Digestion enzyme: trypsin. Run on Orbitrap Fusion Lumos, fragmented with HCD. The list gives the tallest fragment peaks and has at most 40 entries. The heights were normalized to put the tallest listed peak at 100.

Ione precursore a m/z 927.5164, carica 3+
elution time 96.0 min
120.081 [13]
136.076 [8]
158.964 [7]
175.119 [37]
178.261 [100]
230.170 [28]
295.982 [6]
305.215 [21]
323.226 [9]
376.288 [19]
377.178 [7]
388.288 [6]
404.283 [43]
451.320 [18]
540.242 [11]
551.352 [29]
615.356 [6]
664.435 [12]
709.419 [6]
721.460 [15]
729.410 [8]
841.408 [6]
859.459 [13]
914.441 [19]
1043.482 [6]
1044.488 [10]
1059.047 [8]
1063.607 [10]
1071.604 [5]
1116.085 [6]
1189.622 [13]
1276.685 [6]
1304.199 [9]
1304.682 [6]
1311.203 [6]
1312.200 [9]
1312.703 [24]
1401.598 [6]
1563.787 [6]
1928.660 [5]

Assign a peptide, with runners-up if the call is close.
#1 (+304.21)-VFIGINDLEK(+304.21)EGAFVYSDR | 0.90

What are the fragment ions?
imm. F = 120.081, imm. Y = 136.076, y1+ = 175.119, cleaved tag = 305.215, a1+ = 376.288, y3+ = 377.178, b1+ = 404.283, y4+ = 540.242, b2+ = 551.352, b3+ = 664.435, b4+ = 721.460, y12++ = 859.459, y8+ = 914.441, y9+ = 1043.482, y16++ = 1059.047, b7+ = 1063.607, b14++ = 1071.604

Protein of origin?
Collectin-11 (Colec11, Q3SXB8), residues 202 to 220.

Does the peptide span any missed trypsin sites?
1, C-terminal to K10.